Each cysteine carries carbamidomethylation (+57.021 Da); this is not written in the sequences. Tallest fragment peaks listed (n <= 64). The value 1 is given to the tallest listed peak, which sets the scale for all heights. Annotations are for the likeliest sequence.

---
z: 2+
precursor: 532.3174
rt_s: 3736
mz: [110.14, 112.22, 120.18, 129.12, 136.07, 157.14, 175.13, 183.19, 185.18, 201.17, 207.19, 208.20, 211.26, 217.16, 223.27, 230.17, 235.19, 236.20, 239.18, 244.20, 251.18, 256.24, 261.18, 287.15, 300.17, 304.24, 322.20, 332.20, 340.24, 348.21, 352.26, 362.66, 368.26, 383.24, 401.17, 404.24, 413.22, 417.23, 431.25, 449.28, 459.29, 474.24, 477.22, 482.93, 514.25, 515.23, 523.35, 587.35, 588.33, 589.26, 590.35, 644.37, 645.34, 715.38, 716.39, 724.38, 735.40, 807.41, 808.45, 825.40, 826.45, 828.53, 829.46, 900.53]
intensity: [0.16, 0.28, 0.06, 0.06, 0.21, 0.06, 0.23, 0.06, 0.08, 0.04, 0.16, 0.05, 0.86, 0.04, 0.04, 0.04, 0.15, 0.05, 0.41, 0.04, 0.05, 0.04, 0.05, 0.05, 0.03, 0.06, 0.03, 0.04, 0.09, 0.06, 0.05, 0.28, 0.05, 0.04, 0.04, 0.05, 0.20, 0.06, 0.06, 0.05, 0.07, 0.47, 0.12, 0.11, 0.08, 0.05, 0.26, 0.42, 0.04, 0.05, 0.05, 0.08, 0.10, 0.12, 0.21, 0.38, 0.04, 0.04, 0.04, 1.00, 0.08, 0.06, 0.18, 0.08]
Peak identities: [(175.13, "y1"), (304.24, "y2"), (417.23, "y3"), (474.24, "y4"), (587.35, "y5"), (724.38, "y6"), (362.66, "y6^2+"), (825.40, "y7"), (413.22, "y7^2+"), (239.18, "b2"), (340.24, "b3"), (477.22, "b4"), (590.35, "b5"), (157.14, "y1-H2O"), (287.15, "y2-NH3"), (807.41, "y7-H2O"), (808.45, "y7-NH3"), (322.20, "b3-H2O"), (459.29, "b4-H2O"), (211.26, "a2"), (449.28, "a4"), (523.35, "parent-H2O^2+"), (110.14, "immonium H"), (588.33, "y5 iso1"), (826.45, "y7 iso1")]
Assignment: [Delta:H(2)C(2)]-VLTHLGLER 65%
Neutral mass: 1062.620 Da

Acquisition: The origin of the sample is Salmonella phage SPN3US. The sample: material: cells; medium: M9CA medium with glucose. Proteins were subjected to digestion with trypsin. Data were collected on Orbitrap Fusion Lumos. Fragment tolerance: 0.5 m/z.